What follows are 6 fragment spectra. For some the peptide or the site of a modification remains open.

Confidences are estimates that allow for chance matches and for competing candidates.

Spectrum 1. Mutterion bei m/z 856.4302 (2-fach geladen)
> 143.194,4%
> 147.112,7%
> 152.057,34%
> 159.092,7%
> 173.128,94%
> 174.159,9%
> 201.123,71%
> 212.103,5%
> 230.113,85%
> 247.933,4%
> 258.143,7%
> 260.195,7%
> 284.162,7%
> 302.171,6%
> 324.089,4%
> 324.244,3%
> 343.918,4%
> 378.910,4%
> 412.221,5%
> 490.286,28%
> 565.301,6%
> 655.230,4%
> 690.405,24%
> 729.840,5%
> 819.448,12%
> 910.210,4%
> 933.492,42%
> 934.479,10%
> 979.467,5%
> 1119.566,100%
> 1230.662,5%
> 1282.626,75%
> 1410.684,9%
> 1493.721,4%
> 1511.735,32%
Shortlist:
1. TVTQYWNESLTELK	0.99
Interpreted peaks:
> 143.194,4% "?"
> 147.112,7% "y1"
> 152.057,34% "?"
> 159.092,7% "imm(W)"
> 173.128,94% "a2"
> 174.159,9% "?"
> 201.123,71% "b2"
> 212.103,5% "int(TQ-H2O)"
> 230.113,85% "int(TQ)"
> 247.933,4% "?"
> 258.143,7% "?"
> 260.195,7% "y2"
> 284.162,7% "b3-H2O"
> 302.171,6% "b3"
> 324.089,4% "?"
> 324.244,3% "?"
> 343.918,4% "?"
> 378.910,4% "?"
> 412.221,5% "b4-H2O"
> 490.286,28% "y4"
> 565.301,6% "?"
> 655.230,4% "?"
> 690.405,24% "y6"
> 729.840,5% "?"
> 819.448,12% "y7"
> 910.210,4% "?"
> 933.492,42% "y8"
> 934.479,10% "?"
> 979.467,5% "?"
> 1119.566,100% "y9"
> 1230.662,5% "?"
> 1282.626,75% "y10"
> 1410.684,9% "y11"
> 1493.721,4% "y12-H2O"
> 1511.735,32% "y12"

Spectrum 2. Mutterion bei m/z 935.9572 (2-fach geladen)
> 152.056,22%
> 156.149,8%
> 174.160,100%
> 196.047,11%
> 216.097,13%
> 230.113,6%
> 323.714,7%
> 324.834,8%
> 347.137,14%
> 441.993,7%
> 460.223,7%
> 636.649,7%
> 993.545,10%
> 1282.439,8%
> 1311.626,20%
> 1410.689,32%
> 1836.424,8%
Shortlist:
1. NTMIVGYDLYHDSTLK selected as M+1	0.90
Interpreted peaks:
> 152.056,22% "?"
> 156.149,8% "?"
> 174.160,100% "?"
> 196.047,11% "?"
> 216.097,13% "b2"
> 230.113,6% "?"
> 323.714,7% "?"
> 324.834,8% "?"
> 347.137,14% "b3"
> 441.993,7% "?"
> 460.223,7% "b4"
> 636.649,7% "?"
> 993.545,10% "?"
> 1282.439,8% "?"
> 1311.626,20% "y11"
> 1410.689,32% "y12"
> 1836.424,8% "?"

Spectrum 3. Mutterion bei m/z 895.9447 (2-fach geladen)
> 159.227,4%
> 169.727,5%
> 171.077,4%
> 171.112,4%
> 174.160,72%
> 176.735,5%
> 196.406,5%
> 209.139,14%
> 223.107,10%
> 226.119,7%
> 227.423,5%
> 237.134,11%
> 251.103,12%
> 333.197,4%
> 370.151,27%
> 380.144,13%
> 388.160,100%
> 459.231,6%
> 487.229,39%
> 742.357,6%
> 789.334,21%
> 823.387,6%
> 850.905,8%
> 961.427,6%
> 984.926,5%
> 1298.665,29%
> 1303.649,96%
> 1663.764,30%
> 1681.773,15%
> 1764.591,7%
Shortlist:
1. SYHVPDIFEAIQNEK selected as M+1	0.60
2. other	0.40
Interpreted peaks:
> 159.227,4% "?"
> 169.727,5% "?"
> 171.077,4% "?"
> 171.112,4% "?"
> 174.160,72% "?"
> 176.735,5% "?"
> 196.406,5% "?"
> 209.139,14% "int(HV-CO)"
> 223.107,10% "a2"
> 226.119,7% "?"
> 227.423,5% "?"
> 237.134,11% "int(HV)"
> 251.103,12% "b2"
> 333.197,4% "?"
> 370.151,27% "b3-H2O"
> 380.144,13% "?"
> 388.160,100% "b3"
> 459.231,6% "?"
> 487.229,39% "b4"
> 742.357,6% "?"
> 789.334,21% "?"
> 823.387,6% "?"
> 850.905,8% "?"
> 961.427,6% "?"
> 984.926,5% "?"
> 1298.665,29% "?"
> 1303.649,96% "y11"
> 1663.764,30% "?"
> 1681.773,15% "?"
> 1764.591,7% "?"

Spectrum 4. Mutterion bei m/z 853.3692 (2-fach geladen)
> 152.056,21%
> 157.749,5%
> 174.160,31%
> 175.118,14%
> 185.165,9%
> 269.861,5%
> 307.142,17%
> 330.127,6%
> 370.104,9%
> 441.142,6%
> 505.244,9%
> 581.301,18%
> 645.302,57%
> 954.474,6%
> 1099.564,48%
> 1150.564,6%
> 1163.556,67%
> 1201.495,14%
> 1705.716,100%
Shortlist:
1. C(+39.99)PEAVDERFNPTC(+57.02)K	0.35
2. other	0.65
Interpreted peaks:
> 152.056,21% "?"
> 157.749,5% "?"
> 174.160,31% "?"
> 175.118,14% "?"
> 185.165,9% "?"
> 269.861,5% "?"
> 307.142,17% "y2"
> 330.127,6% "?"
> 370.104,9% "b3"
> 441.142,6% "b4"
> 505.244,9% "y4"
> 581.301,18% "?"
> 645.302,57% "?"
> 954.474,6% "?"
> 1099.564,48% "?"
> 1150.564,6% "?"
> 1163.556,67% "?"
> 1201.495,14% "b10"
> 1705.716,100% "parent"

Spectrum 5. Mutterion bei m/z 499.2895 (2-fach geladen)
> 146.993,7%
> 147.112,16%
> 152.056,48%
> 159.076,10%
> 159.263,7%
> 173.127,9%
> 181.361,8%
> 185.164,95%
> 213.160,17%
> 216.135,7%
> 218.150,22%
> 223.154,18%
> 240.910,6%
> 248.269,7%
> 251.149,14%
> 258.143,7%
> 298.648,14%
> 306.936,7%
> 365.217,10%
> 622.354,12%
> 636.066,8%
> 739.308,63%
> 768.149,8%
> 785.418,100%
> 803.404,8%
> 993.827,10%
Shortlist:
1. VLYGSIFAK	0.99
Interpreted peaks:
> 146.993,7% "?"
> 147.112,16% "y1"
> 152.056,48% "?"
> 159.076,10% "?"
> 159.263,7% "?"
> 173.127,9% "?"
> 181.361,8% "?"
> 185.164,95% "a2"
> 213.160,17% "b2"
> 216.135,7% "?"
> 218.150,22% "y2"
> 223.154,18% "?"
> 240.910,6% "?"
> 248.269,7% "?"
> 251.149,14% "?"
> 258.143,7% "int(GSI)"
> 298.648,14% "?"
> 306.936,7% "?"
> 365.217,10% "y3"
> 622.354,12% "y6"
> 636.066,8% "?"
> 739.308,63% "?"
> 768.149,8% "?"
> 785.418,100% "y7"
> 803.404,8% "?"
> 993.827,10% "?"

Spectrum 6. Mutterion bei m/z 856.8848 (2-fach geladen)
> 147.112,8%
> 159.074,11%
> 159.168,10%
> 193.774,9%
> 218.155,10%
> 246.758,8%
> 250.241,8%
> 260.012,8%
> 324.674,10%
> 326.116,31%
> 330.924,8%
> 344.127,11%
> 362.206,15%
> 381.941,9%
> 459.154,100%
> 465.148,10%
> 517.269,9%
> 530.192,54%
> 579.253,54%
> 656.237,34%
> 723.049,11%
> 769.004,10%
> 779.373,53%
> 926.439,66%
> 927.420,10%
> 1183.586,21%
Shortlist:
1. C(+39.99)SLDASGLFSLGC(+57.02)SQK	0.70
2. other	0.30
Interpreted peaks:
> 147.112,8% "y1"
> 159.074,11% "int(AS)"
> 159.168,10% "?"
> 193.774,9% "?"
> 218.155,10% "?"
> 246.758,8% "?"
> 250.241,8% "?"
> 260.012,8% "?"
> 324.674,10% "?"
> 326.116,31% "b3-H2O"
> 330.924,8% "?"
> 344.127,11% "b3"
> 362.206,15% "y3"
> 381.941,9% "?"
> 459.154,100% "b4"
> 465.148,10% "?"
> 517.269,9% "?"
> 530.192,54% "b5"
> 579.253,54% "y5"
> 656.237,34% "b7-H2O"
> 723.049,11% "?"
> 769.004,10% "?"
> 779.373,53% "y7"
> 926.439,66% "y8"
> 927.420,10% "?"
> 1183.586,21% "y11"

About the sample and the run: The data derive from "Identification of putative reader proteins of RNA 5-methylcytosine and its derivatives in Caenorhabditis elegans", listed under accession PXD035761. Sample origin: Caenorhabditis elegans. The peptides result from digestion with trypsin. The mass spectrometer was Q Exactive. Fragment peaks have been charge-reduced to 1+ wherever their charge could be determined.